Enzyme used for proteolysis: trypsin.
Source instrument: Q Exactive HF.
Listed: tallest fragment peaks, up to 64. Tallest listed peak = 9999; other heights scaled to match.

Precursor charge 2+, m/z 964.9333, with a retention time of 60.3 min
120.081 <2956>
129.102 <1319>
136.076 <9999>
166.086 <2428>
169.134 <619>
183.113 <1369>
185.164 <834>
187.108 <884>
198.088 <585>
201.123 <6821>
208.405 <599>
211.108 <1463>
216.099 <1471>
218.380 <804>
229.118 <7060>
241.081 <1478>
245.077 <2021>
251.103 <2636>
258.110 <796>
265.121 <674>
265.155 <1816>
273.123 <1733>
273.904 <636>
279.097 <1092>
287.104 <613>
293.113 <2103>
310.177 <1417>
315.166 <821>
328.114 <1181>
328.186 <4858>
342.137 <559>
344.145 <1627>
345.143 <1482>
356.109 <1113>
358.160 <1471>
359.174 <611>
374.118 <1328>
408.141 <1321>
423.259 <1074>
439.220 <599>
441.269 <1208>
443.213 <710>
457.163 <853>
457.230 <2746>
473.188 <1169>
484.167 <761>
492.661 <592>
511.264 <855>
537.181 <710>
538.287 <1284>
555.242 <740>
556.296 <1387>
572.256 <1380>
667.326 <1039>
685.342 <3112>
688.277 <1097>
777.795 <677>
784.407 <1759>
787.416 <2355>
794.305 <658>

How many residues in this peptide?
Length: 16 residues.

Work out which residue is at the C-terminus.
The residue is phenylalanine (F).

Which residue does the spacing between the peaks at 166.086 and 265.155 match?
The peaks are 99.069 apart, matching valine (V) with residue mass 99.068.

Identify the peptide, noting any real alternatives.
1. EVVIDEVSQEEDYEVF (prob. 99%)

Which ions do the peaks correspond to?
y1 166.09
y2 265.16
b2 229.12
b3 328.19
b4 441.27
b5 556.30
b6 685.34
b7 784.41
b2-H2O 211.11
b3-H2O 310.18
b4-H2O 423.26
b5-H2O 538.29
b6-H2O 667.33
a2 201.12
int(VS) 187.11
int(SQ-H2O) 198.09
int(SQ) 216.10
int(DE) 245.08
int(DY-CO) 251.10
int(QE) 258.11
int(DY) 279.10
int(YE) 293.11
int(VSQ) 315.17
int(DEV) 344.15
int(SQE) 345.14
int(EED-H2O) 356.11
int(IDE) 358.16
int(EED) 374.12
int(EDY) 408.14
int(VIDE) 457.23
int(EEDY) 537.18
imm(F) 120.08
imm(Y) 136.08

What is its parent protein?
Cofilin (Aud_005827, A0A8E0V292, Aspergillus udagawae), residues 68 to 83; the same sequence is also encoded elsewhere (other genes: 5).